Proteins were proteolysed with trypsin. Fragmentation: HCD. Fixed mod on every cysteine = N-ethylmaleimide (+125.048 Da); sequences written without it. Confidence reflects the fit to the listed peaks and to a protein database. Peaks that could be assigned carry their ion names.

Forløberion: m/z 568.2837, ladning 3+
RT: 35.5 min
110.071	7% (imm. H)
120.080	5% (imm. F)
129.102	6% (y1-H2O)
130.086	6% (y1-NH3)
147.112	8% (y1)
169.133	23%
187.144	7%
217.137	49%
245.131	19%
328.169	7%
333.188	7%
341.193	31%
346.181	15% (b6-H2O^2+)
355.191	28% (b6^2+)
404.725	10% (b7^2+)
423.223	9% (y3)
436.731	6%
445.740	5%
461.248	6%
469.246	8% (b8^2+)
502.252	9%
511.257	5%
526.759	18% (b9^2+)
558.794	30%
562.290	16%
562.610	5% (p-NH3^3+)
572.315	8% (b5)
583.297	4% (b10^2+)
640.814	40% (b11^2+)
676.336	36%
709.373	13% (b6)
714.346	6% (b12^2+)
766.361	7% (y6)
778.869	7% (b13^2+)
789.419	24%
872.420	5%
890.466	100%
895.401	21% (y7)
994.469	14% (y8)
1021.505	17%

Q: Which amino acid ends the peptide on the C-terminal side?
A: The residue is lysine (K).

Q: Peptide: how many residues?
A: Peptide length = 14 residues.

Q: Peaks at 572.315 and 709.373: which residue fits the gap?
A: The residue mass of histidine (H) is 137.059, which matches the gap of 137.058.

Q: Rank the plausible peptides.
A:
#1 LRTNSHVEDIDFEK [99%]